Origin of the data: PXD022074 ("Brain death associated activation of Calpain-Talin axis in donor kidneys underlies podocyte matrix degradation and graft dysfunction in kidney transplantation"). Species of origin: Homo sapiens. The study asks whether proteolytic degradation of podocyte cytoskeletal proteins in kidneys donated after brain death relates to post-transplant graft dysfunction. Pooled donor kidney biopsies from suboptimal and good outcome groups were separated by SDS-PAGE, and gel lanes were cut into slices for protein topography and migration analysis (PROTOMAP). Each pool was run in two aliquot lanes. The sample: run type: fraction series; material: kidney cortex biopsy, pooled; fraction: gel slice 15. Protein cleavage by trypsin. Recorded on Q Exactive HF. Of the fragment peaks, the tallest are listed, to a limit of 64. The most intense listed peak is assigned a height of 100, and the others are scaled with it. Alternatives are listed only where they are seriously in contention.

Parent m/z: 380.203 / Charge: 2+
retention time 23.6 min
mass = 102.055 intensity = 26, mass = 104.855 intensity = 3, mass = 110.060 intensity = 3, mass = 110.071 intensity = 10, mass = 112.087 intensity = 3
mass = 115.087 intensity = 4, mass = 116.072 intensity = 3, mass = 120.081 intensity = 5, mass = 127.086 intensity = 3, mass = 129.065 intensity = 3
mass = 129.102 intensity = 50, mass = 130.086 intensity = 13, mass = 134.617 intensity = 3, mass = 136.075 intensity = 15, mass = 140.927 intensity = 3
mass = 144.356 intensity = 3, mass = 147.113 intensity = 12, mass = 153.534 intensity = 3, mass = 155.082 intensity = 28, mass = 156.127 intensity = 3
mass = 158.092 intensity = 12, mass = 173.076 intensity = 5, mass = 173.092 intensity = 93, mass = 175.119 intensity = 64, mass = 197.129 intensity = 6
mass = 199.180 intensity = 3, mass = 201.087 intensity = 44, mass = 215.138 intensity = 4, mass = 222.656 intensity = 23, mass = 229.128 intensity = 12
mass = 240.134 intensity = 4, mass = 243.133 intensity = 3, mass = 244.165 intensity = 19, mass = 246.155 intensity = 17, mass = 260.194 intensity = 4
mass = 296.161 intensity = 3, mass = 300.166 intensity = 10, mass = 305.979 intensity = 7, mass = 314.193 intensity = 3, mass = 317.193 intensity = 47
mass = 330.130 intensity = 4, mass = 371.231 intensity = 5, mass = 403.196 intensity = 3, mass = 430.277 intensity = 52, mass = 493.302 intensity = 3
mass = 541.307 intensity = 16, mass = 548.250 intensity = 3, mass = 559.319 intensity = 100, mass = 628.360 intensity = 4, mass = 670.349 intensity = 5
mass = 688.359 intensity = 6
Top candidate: AEELAAR
Estimated confidence: confident
Modified residues: none | Matched intensity: 66% | Bonds covered: 6 of 6 | Species: Homo sapiens | Measured neutral mass: 758.391 Da
Annotation: 102.055: imm E | 112.087: imm R-NH3 | 158.092: y1-NH3 | 173.092: a2 | 175.119: y1 | 201.087: b2 | 215.138: internal EL-CO | 229.128: y2-NH3 | 243.133: internal EL | 246.155: y2 | 300.166: y3-NH3 | 317.193: y3 | 330.130: b3 | 430.277: y4 | 541.307: y5-H2O | 559.319: y5 | 670.349: y6-H2O | 688.359: y6